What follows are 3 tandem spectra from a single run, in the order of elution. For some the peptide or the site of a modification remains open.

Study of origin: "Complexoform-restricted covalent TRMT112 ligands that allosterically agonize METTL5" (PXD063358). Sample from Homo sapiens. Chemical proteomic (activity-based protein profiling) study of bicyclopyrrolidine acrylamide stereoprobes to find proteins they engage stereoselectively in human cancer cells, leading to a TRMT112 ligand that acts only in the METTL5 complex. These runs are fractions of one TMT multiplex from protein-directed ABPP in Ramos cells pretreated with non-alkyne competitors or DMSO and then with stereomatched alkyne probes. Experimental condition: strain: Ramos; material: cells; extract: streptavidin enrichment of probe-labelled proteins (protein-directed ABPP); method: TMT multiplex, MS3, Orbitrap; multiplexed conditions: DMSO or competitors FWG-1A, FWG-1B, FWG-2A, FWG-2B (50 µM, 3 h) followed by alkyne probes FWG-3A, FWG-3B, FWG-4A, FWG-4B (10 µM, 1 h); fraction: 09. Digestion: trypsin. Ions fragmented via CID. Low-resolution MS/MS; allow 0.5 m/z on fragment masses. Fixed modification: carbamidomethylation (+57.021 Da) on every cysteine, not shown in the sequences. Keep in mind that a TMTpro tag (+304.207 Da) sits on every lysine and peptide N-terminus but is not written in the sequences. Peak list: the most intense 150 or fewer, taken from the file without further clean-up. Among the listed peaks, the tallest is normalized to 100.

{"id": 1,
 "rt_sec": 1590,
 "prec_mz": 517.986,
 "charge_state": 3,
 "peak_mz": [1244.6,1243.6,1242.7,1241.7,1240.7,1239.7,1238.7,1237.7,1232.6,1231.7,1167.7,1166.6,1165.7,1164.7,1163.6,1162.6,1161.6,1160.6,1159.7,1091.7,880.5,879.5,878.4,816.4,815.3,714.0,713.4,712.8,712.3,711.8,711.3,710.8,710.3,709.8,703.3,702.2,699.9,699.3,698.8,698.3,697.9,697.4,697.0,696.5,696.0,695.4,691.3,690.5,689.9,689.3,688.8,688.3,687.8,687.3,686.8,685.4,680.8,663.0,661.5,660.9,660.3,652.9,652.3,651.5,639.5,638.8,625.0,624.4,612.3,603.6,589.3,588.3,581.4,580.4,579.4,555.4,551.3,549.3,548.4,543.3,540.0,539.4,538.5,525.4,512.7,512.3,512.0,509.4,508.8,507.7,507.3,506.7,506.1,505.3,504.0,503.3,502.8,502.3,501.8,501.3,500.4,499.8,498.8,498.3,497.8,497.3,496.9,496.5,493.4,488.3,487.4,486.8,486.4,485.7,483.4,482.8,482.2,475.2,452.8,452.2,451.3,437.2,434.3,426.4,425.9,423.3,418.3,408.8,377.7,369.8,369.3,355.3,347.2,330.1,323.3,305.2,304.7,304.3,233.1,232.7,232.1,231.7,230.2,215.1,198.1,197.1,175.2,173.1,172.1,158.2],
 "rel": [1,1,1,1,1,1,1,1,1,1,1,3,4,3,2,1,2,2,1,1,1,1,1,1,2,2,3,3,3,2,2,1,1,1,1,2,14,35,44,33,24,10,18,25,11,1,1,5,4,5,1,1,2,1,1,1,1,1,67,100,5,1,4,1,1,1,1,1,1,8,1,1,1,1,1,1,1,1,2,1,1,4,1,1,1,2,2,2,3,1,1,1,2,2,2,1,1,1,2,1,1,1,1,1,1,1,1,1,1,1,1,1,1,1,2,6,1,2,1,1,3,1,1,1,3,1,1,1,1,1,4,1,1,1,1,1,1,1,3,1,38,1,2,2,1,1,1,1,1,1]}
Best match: KLNLQDGR 0.95
Labelled peaks: 215.1: y2-NH3, 232.1: y2, 369.3: b1²⁺, 425.9: b2²⁺, 482.8: b3²⁺, 512.3: p-H2O³⁺, 539.4: b4²⁺, 603.6: b5²⁺, 660.9: b6²⁺, 689.3: b7²⁺

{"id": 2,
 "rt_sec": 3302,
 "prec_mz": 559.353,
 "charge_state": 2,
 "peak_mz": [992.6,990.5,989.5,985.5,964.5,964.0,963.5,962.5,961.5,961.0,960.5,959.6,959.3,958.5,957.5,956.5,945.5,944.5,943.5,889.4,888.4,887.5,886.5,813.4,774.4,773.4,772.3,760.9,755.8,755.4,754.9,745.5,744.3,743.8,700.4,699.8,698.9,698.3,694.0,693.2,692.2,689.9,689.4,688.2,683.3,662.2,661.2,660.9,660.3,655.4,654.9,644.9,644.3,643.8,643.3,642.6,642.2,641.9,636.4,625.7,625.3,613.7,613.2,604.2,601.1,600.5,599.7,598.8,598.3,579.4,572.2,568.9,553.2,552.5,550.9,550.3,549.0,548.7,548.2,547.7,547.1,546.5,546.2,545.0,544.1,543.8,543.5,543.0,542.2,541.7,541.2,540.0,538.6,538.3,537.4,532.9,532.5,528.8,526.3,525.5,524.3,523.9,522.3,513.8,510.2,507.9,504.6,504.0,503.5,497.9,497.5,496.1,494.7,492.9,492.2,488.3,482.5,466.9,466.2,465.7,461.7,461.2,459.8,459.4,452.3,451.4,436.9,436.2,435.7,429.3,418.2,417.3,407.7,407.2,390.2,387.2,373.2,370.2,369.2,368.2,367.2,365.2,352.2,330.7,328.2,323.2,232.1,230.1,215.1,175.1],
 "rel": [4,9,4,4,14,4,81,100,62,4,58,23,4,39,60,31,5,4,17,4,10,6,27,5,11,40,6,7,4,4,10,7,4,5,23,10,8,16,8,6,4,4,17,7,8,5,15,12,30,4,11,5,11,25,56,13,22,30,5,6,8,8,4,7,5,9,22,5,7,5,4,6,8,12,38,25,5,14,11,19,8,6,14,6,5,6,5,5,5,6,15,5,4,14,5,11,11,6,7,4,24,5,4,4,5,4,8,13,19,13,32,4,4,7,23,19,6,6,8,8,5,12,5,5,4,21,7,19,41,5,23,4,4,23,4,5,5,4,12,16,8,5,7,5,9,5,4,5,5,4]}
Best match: LQNIIGR 0.65
Labelled peaks: 175.1: y1, 232.1: y2, 390.2: a1, 418.2: b1, 546.2: b2, 550.3: p-H2O²⁺, 643.3: b3-NH3, 660.3: b3, 700.4: y6, 755.4: b4-H2O, 773.4: b4, 774.4: b4 isotope, 886.5: b5, 887.5: b5 isotope, 943.5: b6, 944.5: b6 isotope

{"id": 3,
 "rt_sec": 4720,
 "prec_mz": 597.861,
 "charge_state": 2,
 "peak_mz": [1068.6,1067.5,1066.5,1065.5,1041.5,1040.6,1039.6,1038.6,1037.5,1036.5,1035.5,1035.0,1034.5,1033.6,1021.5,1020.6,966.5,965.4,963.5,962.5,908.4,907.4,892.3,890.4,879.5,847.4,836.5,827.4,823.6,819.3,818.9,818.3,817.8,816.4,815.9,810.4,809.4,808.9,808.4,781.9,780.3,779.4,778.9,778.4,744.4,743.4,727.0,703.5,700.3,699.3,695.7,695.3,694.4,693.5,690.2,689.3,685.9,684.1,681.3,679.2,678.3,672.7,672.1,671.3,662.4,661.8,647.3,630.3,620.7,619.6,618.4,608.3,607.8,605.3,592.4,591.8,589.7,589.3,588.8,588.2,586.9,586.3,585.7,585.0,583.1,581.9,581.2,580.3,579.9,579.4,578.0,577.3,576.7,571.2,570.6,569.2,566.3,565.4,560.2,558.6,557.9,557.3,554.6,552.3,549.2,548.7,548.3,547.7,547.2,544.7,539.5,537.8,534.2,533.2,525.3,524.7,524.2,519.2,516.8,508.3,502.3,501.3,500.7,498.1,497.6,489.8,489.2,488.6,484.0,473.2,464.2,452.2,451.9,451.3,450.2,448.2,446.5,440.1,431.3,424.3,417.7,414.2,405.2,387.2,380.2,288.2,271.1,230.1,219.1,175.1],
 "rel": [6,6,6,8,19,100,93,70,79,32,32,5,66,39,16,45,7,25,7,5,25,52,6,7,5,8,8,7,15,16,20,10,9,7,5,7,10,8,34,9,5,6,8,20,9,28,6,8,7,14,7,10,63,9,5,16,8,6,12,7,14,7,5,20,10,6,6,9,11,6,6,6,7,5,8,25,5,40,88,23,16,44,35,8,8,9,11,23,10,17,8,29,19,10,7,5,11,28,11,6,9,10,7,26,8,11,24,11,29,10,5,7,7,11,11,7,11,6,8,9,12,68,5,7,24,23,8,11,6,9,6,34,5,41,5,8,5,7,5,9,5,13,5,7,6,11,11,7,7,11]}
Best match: none found